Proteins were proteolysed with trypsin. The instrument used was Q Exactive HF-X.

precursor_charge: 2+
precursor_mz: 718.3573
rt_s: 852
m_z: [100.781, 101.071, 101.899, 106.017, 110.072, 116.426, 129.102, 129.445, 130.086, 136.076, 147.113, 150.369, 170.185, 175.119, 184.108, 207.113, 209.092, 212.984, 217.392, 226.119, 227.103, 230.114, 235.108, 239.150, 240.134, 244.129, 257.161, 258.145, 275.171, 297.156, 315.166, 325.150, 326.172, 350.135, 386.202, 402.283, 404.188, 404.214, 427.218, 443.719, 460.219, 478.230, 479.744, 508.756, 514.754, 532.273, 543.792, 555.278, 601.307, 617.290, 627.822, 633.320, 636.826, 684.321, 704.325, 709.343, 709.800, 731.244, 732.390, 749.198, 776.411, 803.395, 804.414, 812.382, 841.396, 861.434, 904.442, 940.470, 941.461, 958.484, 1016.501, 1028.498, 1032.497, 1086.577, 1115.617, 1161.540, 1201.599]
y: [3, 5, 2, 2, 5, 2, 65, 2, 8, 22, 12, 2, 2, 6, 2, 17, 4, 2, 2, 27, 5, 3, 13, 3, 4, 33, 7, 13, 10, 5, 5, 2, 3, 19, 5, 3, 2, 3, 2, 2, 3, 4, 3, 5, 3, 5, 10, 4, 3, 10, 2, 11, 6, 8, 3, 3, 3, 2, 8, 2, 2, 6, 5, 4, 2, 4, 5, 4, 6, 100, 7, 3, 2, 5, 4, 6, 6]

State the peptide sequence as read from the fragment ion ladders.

A neutral mass of 1434.700 Da follows from the precursor at m/z 718.3573 with charge 2+.

Beginning at water plus a proton (19.018), read the y ions from the C-terminus:
y1 147.113: +128.095 = K
y2 275.171: +128.058 = Q
y3 404.214: +129.043 = E
y4 532.273: +128.059 = Q
y5 633.320: +101.047 = T
y6 732.390: +99.070 = V
y7 861.434: +129.044 = E
y8 958.484: +97.050 = P
y9 1086.577: +128.093 = K
y10 1201.599: +115.022 = D
Delta mass, final y ion to intact peptide (MH+): 234.11 = tentatively A + Y, or F + S, or H + P, order unknown

b-ion ladder, read starting at the N-terminus, from a single proton (1.007):
b2 235.108: +234.101 = tentatively A + Y, or F + S, or H + P, order unknown
b3 350.135: +115.027 = D
b4 478.230: +128.095 = K
b6 704.325: +226.095 = tentatively E + P, order unknown
b7 803.395: +99.070 = V
b8 904.442: +101.047 = T
b9 1032.497: +128.055 = Q
b10 1161.540: +129.043 = E
From the end of the b ladder to the whole peptide (MH+, less water): 256.16 = tentatively K + Q, order unknown

These singly charged ions give only part of the sequence: <gap 234.101>DKPEVTQEQK.

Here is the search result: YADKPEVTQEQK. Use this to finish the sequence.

234.101 Da is YA, whose residues add up to 234.100.
Its calculated mass is 1434.699 Da, and the precursor gives 1434.700.

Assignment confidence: firm
Assigned peaks: [(147.113, "y1"), (275.171, "y2"), (404.214, "y3"), (532.273, "y4"), (633.320, "y5"), (732.390, "y6"), (861.434, "y7"), (958.484, "y8"), (479.744, "y8++"), (1086.577, "y9"), (543.792, "y9++"), (1201.599, "y10"), (601.307, "y10++"), (636.826, "y11++"), (235.108, "b2"), (350.135, "b3"), (478.230, "b4"), (704.325, "b6"), (803.395, "b7"), (904.442, "b8"), (1032.497, "b9"), (1161.540, "b10"), (129.102, "y1-H2O"), (130.086, "y1-NH3"), (257.161, "y2-H2O"), (258.145, "y2-NH3"), (386.202, "y3-H2O"), (940.470, "y8-H2O"), (941.461, "y8-NH3"), (627.822, "y11-H2O++"), (460.219, "b4-H2O"), (443.719, "b8-H2O++"), (207.113, "a2"), (209.092, "int(PE-H2O)"), (227.103, "int(PE)"), (230.114, "int(TQ)"), (244.129, "int(DK)"), (315.166, "int(ADK)"), (326.172, "int(PEV)"), (427.218, "int(PEVT)"), (555.278, "int(PEVTQ)"), (684.321, "int(PEVTQE)"), (101.071, "imm. Q"), (136.076, "imm. Y")]